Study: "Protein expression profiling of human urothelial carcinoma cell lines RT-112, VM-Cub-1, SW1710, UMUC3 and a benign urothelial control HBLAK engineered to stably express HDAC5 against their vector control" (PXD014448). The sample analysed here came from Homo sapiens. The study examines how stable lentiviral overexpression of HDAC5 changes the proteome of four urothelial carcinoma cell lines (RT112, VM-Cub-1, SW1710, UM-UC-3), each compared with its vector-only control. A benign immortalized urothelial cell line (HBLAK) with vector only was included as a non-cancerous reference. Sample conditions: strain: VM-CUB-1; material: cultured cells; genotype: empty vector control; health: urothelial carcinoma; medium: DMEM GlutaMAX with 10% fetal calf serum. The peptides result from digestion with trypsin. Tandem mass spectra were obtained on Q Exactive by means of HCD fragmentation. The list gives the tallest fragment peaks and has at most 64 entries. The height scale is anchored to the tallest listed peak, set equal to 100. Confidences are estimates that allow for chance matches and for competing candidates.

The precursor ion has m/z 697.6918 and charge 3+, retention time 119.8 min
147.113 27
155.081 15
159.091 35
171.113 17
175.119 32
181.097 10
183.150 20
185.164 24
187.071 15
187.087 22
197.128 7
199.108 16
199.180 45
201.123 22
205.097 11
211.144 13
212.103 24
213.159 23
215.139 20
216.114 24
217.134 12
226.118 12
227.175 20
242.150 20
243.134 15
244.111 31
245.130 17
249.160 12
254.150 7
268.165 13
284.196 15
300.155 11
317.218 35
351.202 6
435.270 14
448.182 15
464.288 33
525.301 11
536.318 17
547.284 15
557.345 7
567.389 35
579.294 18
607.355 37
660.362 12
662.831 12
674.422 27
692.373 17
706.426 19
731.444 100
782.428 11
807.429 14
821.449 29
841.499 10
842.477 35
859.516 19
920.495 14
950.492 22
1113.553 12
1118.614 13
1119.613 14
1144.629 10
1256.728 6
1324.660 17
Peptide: GWGELEFGAGDLQGPLFGLK - 0.90
Elemental formula: C98H143N23O28 | Calculated monoisotopic mass: 2090.0473 Da | Explained intensity: 30% | Bond coverage: 7 of 19 | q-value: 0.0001 | Protein: DnaJ homolog subfamily C member 11 (DNAJC11, Q9NVH1) | Location: 207-226 | Species: Homo sapiens
Peaks accounted for:
147.113 27 y1
155.081 15 ?
159.091 35 imm. W
171.113 17 ?
175.119 32 ?
181.097 10 ?
183.150 20 ?
185.164 24 ?
187.071 15 ?
187.087 22 ?
197.128 7 ?
199.108 16 ?
199.180 45 ?
201.123 22 ?
205.097 11 ?
211.144 13 ?
212.103 24 ?
213.159 23 ?
215.139 20 ?
216.114 24 a2
217.134 12 ?
226.118 12 ?
227.175 20 ?
242.150 20 ?
243.134 15 ?
244.111 31 b2
245.130 17 ?
249.160 12 ?
254.150 7 ?
268.165 13 internal-GPL
284.196 15 ?
300.155 11 internal-GEL
317.218 35 y3
351.202 6 ?
435.270 14 ?
448.182 15 ?
464.288 33 y4
525.301 11 ?
536.318 17 ?
547.284 15 ?
557.345 7 ?
567.389 35 ?
579.294 18 ?
607.355 37 ?
660.362 12 ?
662.831 12 ?
674.422 27 y6
692.373 17 ?
706.426 19 ?
731.444 100 y7
782.428 11 ?
807.429 14 ?
821.449 29 ?
841.499 10 ?
842.477 35 y8-17
859.516 19 ?
920.495 14 ?
950.492 22 ?
1113.553 12 ?
1118.614 13 ?
1119.613 14 ?
1144.629 10 y11
1256.728 6 ?
1324.660 17 ?
Probable second peptide in the scan: LIGLSATLPNYEDVATFLR, charge 3, m/z 698.38; its peaks: y1 (175.119), b2 (227.175), b3 (284.196), y3 (435.270), y4 (536.318), y5 (607.355), y6 (706.426), y7 (821.449), y8 (950.492), y9 (1113.553)